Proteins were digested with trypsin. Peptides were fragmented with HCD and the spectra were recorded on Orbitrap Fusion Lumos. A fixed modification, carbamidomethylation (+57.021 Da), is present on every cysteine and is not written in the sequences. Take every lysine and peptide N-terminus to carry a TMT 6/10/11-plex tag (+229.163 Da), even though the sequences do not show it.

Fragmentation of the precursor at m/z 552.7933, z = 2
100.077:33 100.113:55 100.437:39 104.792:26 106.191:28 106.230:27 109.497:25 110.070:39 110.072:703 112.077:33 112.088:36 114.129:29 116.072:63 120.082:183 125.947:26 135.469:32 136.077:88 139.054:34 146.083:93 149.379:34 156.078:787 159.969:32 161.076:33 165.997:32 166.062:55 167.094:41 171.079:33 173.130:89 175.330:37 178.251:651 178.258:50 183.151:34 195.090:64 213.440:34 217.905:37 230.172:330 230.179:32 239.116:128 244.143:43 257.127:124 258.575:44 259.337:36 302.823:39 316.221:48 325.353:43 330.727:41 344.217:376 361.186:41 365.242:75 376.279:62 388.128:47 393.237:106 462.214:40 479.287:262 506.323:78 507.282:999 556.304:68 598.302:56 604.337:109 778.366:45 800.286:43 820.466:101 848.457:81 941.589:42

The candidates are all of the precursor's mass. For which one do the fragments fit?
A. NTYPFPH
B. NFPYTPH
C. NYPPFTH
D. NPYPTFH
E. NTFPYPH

Result: C, NYPPFTH. Matching b and y ions: 2 for A, 2 for B, 7 for C, 3 for D and 3 for E.

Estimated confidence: 90%
Peak assignments:
ion	m/z
y(1)	156.078
y(2)	257.127
y(5)	598.302
b(1)	344.217
b(2)	507.282
b(3)	604.337
b(5)	848.457
y(2)-18	239.116
a(1)	316.221
a(2)	479.287
a(5)	820.466
Imm-H	110.072
Imm-F	120.082
Imm-Y	136.077
intact tag	230.172